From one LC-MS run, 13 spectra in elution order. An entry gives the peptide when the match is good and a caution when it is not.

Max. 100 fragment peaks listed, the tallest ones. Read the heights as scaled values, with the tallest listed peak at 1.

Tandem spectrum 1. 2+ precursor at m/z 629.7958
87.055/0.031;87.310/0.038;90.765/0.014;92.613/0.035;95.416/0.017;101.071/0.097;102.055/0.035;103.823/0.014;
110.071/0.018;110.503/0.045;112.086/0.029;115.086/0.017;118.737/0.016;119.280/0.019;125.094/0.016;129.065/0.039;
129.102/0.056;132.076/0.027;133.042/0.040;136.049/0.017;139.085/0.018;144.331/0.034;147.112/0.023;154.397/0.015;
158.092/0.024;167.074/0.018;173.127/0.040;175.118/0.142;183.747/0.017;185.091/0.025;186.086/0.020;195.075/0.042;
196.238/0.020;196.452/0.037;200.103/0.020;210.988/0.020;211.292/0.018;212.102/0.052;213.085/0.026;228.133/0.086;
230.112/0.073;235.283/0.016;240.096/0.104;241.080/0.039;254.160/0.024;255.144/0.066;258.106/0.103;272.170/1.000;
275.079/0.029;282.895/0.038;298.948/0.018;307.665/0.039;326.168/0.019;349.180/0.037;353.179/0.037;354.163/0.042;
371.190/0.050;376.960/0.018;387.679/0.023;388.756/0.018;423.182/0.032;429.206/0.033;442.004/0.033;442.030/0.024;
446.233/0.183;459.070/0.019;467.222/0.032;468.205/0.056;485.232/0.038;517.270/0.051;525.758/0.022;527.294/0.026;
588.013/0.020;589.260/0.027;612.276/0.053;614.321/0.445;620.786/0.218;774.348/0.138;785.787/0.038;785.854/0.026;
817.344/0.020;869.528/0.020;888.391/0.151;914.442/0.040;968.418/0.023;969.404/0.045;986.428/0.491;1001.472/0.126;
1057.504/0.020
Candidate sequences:
1. QELNC[+57.0215]PAPSRS, 0.99
What each peak is:
mz,ion
349.180,y3
446.233,y4
517.270,y5
614.321,y6
307.665,y6(2+)
774.348,y7
387.679,y7(2+)
888.391,y8
1001.472,y9
258.106,b2
371.190,b3
485.232,b4
429.206,y4-17
240.096,b2-18
241.080,b2-17
353.179,b3-18
354.163,b3-17
467.222,b4-18
468.205,b4-17
101.071,a1
230.112,a2
620.786,precursor-18(2+)
87.055,imm(N)
102.055,imm(E)
112.086,imm(R-17)
133.042,imm(C(cam))

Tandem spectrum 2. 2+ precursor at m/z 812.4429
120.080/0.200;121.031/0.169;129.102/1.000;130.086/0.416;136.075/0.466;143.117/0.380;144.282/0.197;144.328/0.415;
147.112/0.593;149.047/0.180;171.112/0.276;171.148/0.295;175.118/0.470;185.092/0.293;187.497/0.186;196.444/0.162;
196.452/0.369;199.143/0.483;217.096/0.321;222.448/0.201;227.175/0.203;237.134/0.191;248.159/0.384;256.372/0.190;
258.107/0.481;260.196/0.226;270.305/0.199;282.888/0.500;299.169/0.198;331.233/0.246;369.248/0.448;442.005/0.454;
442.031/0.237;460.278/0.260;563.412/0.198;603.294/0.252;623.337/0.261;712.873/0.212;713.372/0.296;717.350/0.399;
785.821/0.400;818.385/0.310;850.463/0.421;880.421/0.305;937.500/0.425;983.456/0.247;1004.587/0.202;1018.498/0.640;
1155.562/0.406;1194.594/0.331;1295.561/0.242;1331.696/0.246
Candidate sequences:
1. VVLGVHSLSQPEETK as its M+1 isotope, 0.99
What each peak is:
mz,ion
147.112,y1
248.159,y2
603.294,y5
818.385,y7
1018.498,y9
1155.562,y10
712.873,y13(2+)
199.143,b2
369.248,b4
129.102,y1-18
130.086,y1-17
171.148,a2
713.372,y13(2+) 13C

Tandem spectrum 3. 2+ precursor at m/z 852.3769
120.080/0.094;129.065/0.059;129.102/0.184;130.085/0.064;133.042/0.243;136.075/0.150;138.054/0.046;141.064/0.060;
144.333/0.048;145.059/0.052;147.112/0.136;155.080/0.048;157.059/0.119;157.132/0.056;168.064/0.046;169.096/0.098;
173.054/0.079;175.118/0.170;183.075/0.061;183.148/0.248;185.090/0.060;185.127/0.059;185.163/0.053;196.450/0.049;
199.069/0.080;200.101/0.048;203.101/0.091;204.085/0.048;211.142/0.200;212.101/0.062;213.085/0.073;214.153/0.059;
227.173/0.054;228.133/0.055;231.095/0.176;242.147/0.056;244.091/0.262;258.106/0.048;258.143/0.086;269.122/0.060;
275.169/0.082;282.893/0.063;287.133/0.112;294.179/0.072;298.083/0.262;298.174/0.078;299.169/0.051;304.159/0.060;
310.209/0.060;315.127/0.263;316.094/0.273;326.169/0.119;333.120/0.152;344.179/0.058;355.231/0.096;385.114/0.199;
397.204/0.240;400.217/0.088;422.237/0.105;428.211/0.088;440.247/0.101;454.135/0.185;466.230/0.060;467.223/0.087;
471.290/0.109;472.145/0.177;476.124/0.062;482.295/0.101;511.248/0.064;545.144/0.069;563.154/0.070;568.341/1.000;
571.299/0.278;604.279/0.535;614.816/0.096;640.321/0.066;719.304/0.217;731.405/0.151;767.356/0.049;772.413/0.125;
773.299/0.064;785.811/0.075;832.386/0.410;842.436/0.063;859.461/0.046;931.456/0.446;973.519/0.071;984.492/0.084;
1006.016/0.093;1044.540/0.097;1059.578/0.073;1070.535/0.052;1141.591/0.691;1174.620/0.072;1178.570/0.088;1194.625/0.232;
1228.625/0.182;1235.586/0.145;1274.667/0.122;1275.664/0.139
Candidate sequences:
1. C[+39.9949]TAC[+57.0215]SPIVLDHYER, 0.70
What each peak is:
mz,ion
175.118,y1
304.159,y2
467.223,y3
604.279,y4
719.304,y5
832.386,y6
931.456,y7
466.230,y7(2+)
1044.540,y8
1141.591,y9
571.299,y9(2+)
1228.625,y10
614.816,y10(2+)
316.094,b3
476.124,b4
563.154,b5
287.133,y2-17
298.083,b3-18
545.144,b5-18
298.174,internal SPI
310.209,internal PIV
333.120,internal TAC[+57.0215]
133.042,imm(C(cam))
136.075,imm(Y)

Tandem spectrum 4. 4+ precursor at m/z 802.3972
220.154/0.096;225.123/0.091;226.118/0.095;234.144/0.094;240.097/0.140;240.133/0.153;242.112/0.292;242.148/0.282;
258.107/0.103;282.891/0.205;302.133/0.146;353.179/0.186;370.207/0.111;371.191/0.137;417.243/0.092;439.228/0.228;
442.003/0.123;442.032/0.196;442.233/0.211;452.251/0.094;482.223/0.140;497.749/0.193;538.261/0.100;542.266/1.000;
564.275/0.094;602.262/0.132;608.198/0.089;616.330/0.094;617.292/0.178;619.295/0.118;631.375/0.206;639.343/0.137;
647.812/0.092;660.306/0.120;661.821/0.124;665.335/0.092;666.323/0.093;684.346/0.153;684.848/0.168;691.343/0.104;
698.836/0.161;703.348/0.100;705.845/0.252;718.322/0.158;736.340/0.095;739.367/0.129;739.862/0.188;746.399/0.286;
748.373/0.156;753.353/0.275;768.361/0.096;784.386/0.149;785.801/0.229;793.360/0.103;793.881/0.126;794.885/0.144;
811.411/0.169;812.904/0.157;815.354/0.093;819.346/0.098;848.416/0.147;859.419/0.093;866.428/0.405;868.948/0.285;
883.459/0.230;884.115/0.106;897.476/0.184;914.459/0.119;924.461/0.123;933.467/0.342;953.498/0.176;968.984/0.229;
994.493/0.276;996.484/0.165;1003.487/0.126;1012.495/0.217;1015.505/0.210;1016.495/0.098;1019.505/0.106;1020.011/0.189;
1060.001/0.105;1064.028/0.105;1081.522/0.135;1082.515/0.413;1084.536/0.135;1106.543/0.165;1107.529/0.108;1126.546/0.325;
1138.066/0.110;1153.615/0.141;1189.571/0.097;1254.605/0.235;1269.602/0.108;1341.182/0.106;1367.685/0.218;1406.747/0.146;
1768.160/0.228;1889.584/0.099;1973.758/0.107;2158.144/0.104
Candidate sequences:
1. LAESHQSLQSSTAELQQLQNEHDTLLER as its M+1 isotope, 0.99
What each peak is:
mz,ion
417.243,y3
631.375,y5
746.399,y6
883.459,y7
442.233,y7(2+)
1012.495,y8
1126.546,y9
1254.605,y10
1367.685,y11
684.346,y11(2+)
748.373,y12(2+)
868.948,y14(2+)
933.467,y15(2+)
968.984,y16(2+)
1019.505,y17(2+)
1106.543,y19(2+)
538.261,b5
666.323,b6
753.353,b7
866.428,b8
994.493,b9
497.749,b9(2+)
1081.522,b10
1269.602,b12
619.295,y10-17(2+)
739.367,y12-18(2+)
739.862,y12-17(2+)
924.461,y15-18(2+)
848.416,b8-18
661.821,b13-18(2+)
302.133,internal TAE
353.179,internal ELQ-18
370.207,internal LQQ
371.191,internal ELQ
684.848,y11(2+) 13C
1020.011,y17(2+) 13C

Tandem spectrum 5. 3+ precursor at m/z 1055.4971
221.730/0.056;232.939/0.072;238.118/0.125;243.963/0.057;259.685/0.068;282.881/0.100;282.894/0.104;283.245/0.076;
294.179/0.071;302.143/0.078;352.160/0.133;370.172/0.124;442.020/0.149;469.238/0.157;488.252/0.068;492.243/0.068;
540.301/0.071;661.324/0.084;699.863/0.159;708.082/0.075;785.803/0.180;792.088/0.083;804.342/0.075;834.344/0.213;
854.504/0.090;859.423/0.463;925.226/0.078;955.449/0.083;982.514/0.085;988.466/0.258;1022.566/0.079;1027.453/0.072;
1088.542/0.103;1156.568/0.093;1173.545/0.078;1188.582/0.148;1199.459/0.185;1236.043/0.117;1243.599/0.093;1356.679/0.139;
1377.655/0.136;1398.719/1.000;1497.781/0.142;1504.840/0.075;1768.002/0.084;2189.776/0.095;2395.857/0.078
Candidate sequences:
1. Q[+0.9840]MSGRSDSDFSPASNVVPITVEPTQNSANK, 0.55
What each peak is:
mz,ion
661.324,y6
859.423,y8
988.466,y9
1188.582,y11
1398.719,y13
699.863,y13(2+)
1497.781,y14
1199.459,b11
834.344,b16(2+)
370.172,internal PASN
469.238,internal PASNV
540.301,internal PITVE

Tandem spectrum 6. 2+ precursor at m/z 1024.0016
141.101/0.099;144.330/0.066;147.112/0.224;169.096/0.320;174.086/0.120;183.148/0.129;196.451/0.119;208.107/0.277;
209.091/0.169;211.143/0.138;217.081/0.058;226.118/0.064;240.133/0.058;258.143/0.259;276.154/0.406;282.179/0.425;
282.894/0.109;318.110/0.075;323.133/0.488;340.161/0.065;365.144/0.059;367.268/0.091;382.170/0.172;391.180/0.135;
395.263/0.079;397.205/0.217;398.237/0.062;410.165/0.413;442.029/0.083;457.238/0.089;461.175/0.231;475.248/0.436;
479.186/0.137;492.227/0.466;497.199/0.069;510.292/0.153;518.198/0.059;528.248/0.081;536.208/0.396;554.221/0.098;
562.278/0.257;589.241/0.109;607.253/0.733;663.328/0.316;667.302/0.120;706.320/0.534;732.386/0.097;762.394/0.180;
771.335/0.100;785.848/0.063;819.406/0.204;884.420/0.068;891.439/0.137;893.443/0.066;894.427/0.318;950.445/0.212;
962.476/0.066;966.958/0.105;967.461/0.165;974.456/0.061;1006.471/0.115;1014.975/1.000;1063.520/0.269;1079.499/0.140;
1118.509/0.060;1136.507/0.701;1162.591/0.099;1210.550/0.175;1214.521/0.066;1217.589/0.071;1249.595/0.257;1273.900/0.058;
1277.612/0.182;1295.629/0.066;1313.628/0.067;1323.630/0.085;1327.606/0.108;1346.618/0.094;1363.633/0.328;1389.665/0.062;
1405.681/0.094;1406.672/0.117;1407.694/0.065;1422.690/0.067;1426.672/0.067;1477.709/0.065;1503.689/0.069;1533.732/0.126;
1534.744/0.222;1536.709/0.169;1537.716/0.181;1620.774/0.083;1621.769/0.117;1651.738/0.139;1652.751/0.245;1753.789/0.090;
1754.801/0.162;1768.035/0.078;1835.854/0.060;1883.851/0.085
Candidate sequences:
1. IPAIDMQDVTAEVTSPSGSK as its M+1 isotope, 0.90
What each peak is:
mz,ion
147.112,y1
475.248,y5
562.278,y6
663.328,y7
762.394,y8
891.439,y9
962.476,y10
1063.520,y11
1162.591,y12
1277.612,y13
1405.681,y14
1536.709,y15
1651.738,y16
1835.854,y18
966.958,y19(2+)
211.143,b2
282.179,b3
395.263,b4
510.292,b5
884.420,b8
457.238,y5-18
183.148,a2
367.268,a4
397.205,internal PAID
528.248,internal PAIDM
967.461,y19(2+) 13C
1406.672,y14 13C
1537.716,y15 13C
1652.751,y16 13C

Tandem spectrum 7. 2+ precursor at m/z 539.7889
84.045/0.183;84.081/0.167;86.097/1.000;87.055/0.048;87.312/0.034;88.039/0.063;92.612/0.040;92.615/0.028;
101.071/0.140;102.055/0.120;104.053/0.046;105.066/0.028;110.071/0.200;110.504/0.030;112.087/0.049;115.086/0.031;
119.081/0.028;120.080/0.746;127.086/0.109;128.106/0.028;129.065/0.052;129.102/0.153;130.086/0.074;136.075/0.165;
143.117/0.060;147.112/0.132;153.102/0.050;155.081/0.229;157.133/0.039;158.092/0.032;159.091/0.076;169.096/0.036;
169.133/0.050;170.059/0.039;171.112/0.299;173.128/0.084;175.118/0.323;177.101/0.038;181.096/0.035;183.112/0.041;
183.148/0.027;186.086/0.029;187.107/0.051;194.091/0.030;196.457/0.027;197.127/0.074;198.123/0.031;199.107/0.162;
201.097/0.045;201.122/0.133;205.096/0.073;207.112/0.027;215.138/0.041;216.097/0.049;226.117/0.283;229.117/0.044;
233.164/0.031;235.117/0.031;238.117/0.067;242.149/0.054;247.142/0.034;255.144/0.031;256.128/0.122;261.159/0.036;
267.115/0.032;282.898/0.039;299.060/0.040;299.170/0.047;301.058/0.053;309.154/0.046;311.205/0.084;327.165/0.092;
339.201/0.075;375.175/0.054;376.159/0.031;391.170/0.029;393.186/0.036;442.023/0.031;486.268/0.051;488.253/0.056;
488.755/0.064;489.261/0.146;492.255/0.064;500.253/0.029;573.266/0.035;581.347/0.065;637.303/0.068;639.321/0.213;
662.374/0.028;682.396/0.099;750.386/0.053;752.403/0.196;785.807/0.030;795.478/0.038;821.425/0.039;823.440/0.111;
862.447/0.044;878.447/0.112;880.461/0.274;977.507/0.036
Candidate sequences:
1. TPGALFVW[+31.9898]R, 0.90
What each peak is:
mz,ion
175.118,y1
393.186,y2
492.255,y3
639.321,y4
752.403,y5
823.440,y6
880.461,y7
977.507,y8
489.261,y8(2+)
199.107,b2
256.128,b3
327.165,b4
158.092,y1-17
375.175,y2-18
376.159,y2-17
181.096,b2-18
238.117,b3-18
309.154,b4-18
171.112,a2
299.170,a4
101.071,internal GA-28
127.086,internal PG-28
129.065,internal GA
155.081,internal PG
226.117,internal PGA
233.164,internal LF-28
242.149,internal GAL
247.142,internal FV
261.159,internal LF
339.201,internal PGAL
486.268,internal PGALF
86.097,imm(L/I)
112.087,imm(R-17)
120.080,imm(F)
159.091,imm(W)

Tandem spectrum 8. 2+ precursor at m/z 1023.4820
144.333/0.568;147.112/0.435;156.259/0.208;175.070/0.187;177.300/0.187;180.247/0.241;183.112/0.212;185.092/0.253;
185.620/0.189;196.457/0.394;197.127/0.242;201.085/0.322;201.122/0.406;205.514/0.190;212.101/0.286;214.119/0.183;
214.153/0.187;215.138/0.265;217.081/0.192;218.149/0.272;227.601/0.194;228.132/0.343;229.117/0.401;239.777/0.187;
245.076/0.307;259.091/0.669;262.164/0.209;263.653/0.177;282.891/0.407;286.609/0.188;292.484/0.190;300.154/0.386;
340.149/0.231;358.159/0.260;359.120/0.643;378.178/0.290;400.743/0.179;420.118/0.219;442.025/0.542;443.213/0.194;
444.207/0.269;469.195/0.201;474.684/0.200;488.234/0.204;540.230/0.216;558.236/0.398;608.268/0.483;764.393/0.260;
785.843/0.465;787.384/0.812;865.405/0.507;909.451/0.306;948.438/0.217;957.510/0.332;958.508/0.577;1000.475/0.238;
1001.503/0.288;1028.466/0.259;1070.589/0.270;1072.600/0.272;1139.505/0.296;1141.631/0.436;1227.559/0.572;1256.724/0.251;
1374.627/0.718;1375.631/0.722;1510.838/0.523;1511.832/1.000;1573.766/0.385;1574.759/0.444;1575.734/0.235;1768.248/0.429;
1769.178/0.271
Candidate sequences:
1. EEVEALFAQYGTVTEC[+57.0215]AK as its M+1 isotope, 0.99
What each peak is:
mz,ion
147.112,y1
218.149,y2
378.178,y3
608.268,y5
865.405,y8
1028.466,y9
1227.559,y11
1374.627,y12
259.091,b2
358.159,b3
558.236,b5
201.122,y2-17
1139.505,y10-17
340.149,b3-18
469.195,b4-18
540.230,b5-18
300.154,internal VEA
1375.631,y12 13C

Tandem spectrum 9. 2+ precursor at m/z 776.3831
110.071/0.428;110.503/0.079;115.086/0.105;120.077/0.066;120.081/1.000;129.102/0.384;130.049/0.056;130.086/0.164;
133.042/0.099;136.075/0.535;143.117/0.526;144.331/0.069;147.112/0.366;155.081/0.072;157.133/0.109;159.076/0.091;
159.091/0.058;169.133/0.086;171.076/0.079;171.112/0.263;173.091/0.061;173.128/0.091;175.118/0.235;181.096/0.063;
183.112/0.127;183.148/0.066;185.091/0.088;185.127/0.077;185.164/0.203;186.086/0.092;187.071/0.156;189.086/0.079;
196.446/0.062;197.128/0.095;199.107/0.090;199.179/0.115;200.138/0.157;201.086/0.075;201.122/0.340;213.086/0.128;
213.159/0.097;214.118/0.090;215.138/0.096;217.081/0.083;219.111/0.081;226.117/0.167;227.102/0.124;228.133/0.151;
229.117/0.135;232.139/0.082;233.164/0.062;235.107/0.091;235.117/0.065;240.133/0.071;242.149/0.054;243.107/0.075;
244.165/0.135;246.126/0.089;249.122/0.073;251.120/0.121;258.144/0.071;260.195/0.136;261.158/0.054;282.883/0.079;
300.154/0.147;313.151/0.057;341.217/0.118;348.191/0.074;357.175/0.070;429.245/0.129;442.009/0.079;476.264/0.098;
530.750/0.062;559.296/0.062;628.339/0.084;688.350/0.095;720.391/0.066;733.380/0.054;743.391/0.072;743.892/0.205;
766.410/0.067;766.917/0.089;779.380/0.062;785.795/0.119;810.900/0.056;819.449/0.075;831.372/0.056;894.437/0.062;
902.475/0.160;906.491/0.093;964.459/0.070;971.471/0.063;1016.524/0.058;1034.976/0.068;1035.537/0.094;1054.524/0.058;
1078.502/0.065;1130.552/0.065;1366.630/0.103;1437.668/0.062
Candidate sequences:
1. IADSEESVMLMLGR as its M+1 isotope, 0.90
What each peak is:
mz,ion
175.118,y1
232.139,y2
476.264,y4
720.391,y6
819.449,y7
906.491,y8
1035.537,y9
1366.630,y12
1437.668,y13
185.127,b2
300.154,b3
831.372,b8
157.133,a2

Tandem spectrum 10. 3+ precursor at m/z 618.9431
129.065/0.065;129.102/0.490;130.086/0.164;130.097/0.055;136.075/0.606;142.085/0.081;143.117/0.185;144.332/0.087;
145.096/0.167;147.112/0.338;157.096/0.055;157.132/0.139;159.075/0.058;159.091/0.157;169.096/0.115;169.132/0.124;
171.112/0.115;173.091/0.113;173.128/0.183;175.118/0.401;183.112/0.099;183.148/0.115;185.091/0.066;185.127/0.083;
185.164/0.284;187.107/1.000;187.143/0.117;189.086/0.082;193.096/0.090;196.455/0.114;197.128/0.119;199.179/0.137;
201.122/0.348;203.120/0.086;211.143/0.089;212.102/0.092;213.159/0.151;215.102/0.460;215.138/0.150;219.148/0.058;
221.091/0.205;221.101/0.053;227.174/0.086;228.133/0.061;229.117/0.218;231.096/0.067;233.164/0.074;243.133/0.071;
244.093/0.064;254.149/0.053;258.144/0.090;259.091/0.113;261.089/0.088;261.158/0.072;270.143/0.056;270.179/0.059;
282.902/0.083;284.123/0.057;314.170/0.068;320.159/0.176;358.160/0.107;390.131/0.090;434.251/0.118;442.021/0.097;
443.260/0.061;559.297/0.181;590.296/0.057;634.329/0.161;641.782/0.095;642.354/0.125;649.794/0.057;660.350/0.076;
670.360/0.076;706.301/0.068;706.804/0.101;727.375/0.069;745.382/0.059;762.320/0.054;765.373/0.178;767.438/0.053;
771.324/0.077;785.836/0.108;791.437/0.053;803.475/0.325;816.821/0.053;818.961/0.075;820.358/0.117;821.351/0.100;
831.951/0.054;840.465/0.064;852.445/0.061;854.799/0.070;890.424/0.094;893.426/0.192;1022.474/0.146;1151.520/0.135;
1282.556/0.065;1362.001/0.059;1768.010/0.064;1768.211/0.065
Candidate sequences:
1. DVVEEMEEQMAEMKR as its M+1 isotope, 0.99
What each peak is:
mz,ion
175.118,y1
434.251,y3
634.329,y5
765.373,y6
893.426,y7
1022.474,y8
1151.520,y9
1282.556,y10
641.782,y10(2+)
706.301,y11(2+)
820.358,y13(2+)
215.102,b2
314.170,b3
187.107,a2
358.160,internal VEE
390.131,internal EEM
706.804,y11(2+) 13C

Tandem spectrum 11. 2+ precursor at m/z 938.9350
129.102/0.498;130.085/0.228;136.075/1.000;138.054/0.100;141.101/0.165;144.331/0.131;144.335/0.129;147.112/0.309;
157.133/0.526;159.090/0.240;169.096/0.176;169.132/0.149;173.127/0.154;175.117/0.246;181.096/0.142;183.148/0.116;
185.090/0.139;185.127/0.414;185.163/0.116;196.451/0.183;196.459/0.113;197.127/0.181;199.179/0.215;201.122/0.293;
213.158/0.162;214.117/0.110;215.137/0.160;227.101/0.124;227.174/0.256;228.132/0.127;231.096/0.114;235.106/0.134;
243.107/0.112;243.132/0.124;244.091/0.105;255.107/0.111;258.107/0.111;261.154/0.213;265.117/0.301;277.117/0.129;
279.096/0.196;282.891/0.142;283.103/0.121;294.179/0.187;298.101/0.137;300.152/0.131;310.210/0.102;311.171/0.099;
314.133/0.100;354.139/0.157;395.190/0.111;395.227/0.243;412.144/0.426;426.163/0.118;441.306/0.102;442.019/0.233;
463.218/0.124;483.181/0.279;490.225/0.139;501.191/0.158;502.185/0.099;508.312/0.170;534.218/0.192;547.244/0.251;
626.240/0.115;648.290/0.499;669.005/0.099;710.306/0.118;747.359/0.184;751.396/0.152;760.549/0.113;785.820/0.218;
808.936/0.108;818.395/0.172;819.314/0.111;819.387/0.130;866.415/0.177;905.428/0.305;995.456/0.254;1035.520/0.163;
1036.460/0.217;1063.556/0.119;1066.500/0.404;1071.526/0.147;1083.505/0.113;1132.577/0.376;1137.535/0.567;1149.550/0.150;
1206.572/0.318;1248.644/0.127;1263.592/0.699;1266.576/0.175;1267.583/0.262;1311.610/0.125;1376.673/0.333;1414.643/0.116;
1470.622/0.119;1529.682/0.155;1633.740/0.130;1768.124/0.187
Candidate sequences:
1. ALYDFEAAEDNELTFK as its M+1 isotope, 0.90
2. AIYDFEAAEDNELTFK as its M+1 isotope, 0.05
The sequence fits with Ile and with Leu.
What each peak is for the leading candidate:
mz,ion
147.112,y1
294.179,y2
395.227,y3
508.312,y4
751.396,y6
866.415,y7
995.456,y8
1066.500,y9
1137.535,y10
1266.576,y11
185.127,b2
463.218,b4
129.102,y1-18
130.085,y1-17
157.133,a2
426.163,internal YDF
136.075,imm(Y)
1267.583,y11 13C

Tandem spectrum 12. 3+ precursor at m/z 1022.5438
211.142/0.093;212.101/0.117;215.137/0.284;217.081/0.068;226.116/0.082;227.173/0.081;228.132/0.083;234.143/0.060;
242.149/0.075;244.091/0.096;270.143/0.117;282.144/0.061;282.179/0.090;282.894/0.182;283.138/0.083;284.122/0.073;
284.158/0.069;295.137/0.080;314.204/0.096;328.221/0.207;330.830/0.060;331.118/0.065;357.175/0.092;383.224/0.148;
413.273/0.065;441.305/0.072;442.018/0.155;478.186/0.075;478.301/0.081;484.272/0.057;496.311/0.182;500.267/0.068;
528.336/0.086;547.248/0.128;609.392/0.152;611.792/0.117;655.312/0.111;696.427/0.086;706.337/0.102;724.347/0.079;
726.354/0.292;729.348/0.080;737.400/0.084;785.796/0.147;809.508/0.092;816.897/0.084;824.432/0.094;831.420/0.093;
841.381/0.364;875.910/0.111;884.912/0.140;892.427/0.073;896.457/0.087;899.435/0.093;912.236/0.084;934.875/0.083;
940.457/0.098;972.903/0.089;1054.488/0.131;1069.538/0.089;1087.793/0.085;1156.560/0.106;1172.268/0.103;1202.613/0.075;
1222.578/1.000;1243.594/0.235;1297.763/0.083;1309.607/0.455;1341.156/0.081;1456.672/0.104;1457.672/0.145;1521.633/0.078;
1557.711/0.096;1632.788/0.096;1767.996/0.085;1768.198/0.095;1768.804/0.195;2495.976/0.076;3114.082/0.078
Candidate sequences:
1. TILLSVISLLNEPNTFSPANVDASVM[+15.9949]FR as its M+1 isotope, 0.75
2. TILLSVISLLNEPNTFSPANVDASVMYR as its M+1 isotope, 0.10
The evidence is split between these peptides.
What each peak is for the leading candidate:
mz,ion
655.312,y5
726.354,y6
841.381,y7
940.457,y8
1054.488,y9
1222.578,y11
611.792,y11(2+)
1309.607,y12
1456.672,y13
1557.711,y14
1768.804,y16
884.912,y16(2+)
215.137,b2
328.221,b3
441.305,b4
528.336,b5
875.910,y16-18(2+)
609.392,b6-18
809.508,b8-18
212.101,internal PN
227.173,internal IL
228.132,internal LN
244.091,internal NE
283.138,internal PAN
314.204,internal LLS
357.175,internal LNE
413.273,internal LLSV
547.248,internal PNTFS
1457.672,y13 13C

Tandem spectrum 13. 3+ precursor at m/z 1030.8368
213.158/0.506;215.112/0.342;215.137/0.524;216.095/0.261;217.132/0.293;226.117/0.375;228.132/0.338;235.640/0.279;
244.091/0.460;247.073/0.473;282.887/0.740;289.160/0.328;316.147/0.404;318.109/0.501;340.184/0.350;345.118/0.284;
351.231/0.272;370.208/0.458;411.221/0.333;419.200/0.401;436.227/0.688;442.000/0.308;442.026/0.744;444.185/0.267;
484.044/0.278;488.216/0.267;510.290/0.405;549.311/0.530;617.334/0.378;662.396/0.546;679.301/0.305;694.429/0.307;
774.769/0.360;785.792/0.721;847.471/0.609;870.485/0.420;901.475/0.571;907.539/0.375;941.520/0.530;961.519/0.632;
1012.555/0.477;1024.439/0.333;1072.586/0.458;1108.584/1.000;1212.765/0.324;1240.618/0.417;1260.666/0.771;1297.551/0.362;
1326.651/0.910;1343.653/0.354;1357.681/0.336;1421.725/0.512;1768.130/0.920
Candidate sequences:
1. GM[+15.9949]GTVTFDMPLEAVQAVSMFNGQLLFNR as its M+1 isotope, 0.85
What each peak is:
mz,ion
289.160,y2
436.227,y3
549.311,y4
662.396,y5
847.471,y7
961.519,y8
1108.584,y9
1326.651,y11
419.200,y3-17
345.118,b4-18
444.185,b5-18
340.184,internal PLE
370.208,internal AVQA
411.221,internal PLEA
510.290,internal PLEAV

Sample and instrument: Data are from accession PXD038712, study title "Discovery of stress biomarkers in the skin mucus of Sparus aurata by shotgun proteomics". The sample material stems from Sparus aurata. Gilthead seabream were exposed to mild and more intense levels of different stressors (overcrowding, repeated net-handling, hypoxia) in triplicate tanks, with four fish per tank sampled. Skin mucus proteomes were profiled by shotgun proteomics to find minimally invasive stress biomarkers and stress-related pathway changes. The sample: material: skin mucus; treatment: repeated net-handling. The protease used was trypsin. Run on Q Exactive.